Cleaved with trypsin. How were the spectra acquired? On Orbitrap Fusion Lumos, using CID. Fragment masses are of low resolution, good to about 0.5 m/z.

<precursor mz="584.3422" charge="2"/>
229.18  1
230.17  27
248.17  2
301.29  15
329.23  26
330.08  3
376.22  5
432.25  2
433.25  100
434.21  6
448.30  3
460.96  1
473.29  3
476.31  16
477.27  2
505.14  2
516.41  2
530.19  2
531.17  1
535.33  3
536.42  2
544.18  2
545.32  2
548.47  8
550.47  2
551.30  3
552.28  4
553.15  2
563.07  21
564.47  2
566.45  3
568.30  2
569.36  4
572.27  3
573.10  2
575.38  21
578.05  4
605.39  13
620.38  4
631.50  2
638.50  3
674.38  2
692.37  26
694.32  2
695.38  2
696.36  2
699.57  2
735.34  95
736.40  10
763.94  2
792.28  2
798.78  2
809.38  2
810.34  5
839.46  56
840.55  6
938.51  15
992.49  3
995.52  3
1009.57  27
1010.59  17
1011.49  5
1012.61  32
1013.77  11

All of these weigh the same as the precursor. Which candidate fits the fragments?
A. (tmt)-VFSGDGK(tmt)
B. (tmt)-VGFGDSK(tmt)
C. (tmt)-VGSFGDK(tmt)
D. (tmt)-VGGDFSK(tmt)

(A)
The b and y ion matches total 12 for A, 5 for B, 8 for C and 4 for D.

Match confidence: 0.99
Fragment matches: a1+ = 301.29 | b1+ = 329.23 | y1+ = 376.22 | y2+ = 433.25 | y2+ 13C = 434.21 | a2+ = 448.30 | b2+ = 476.31 | b2+ 13C = 477.27 | a3+ = 535.33 | b3-H2O+ = 545.32 | precursor-H2O++ = 575.38 | y4+ = 605.39 | b4+ = 620.38 | y5-H2O+ = 674.38 | y5+ = 692.37 | b5+ = 735.34 | b5+ 13C = 736.40 | y6+ = 839.46 | y6+ 13C = 840.55